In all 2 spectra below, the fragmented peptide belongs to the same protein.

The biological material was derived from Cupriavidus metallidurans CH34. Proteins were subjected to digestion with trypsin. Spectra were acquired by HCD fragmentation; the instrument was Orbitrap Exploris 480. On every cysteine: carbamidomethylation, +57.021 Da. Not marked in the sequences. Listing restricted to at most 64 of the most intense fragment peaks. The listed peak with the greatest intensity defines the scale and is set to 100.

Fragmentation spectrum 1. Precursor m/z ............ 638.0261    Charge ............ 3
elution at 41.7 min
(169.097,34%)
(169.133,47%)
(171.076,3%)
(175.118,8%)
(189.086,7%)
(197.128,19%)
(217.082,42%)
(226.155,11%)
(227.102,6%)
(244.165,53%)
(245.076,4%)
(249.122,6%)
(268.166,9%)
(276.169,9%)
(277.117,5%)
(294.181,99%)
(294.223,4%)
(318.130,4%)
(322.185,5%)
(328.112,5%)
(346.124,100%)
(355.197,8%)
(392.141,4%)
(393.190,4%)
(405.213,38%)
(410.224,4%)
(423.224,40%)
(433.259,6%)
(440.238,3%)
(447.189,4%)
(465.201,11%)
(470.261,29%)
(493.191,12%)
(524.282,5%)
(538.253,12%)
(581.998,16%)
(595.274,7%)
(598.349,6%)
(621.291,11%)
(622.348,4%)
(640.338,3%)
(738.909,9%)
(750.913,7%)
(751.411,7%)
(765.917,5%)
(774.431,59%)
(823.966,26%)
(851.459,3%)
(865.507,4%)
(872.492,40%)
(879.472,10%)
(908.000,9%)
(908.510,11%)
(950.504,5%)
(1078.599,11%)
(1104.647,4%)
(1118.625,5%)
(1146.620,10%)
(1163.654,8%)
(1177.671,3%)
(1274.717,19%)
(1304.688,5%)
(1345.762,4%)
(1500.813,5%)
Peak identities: 169.10 is b2, 226.16 is y2-H2O, 244.17 is y2, 268.17 is internal APV, 355.20 is y3-H2O, 433.26 is y8++, 470.26 is y4, 524.28 is b11++, 582.00 is y17+++, 598.35 is y5, 640.34 is internal PVASER, 738.91 is y14++, 765.92 is y15-NH3++, 774.43 is y15++, 823.97 is y16++, 865.51 is y8, 872.49 is y17++, 908.00 is y18++, 908.51 is y18++ iso1, 1104.65 is y11
Shortlist:
- PAPVASERPAAPAVKPEPK - 0.98

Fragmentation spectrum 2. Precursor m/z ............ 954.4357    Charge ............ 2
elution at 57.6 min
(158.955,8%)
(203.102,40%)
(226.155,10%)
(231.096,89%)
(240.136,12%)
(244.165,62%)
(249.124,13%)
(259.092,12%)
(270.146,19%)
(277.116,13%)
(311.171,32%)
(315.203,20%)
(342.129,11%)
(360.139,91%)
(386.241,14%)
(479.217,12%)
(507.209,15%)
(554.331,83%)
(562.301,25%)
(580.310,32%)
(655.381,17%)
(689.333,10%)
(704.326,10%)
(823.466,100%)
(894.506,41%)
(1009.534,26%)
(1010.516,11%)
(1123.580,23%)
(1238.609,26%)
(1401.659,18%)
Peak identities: 203.10 is a2, 226.16 is y2-H2O, 231.10 is b2, 240.14 is internal APA, 244.17 is y2, 259.09 is internal EE, 270.15 is internal PAT, 311.17 is internal PAAA, 315.20 is y3, 342.13 is b3-H2O, 360.14 is b3, 386.24 is y4, 479.22 is a4, 507.21 is b4, 554.33 is y6, 562.30 is y12++, 655.38 is y7, 823.47 is y9, 894.51 is y10, 1009.53 is y11, 1123.58 is y12, 1238.61 is y13, 1401.66 is y14
Shortlist:
- TEEFYDNDAPATPAAAPK - 0.99

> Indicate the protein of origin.
RNA polymerase sigma factor RpoD (rpoD1, Q1LK43).

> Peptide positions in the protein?
PAPVASERPAAPAVKPEPK (145-163), TEEFYDNDAPATPAAAPK (184-201).

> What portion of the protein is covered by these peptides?
Residue count: 37 covered of 855 total (4%).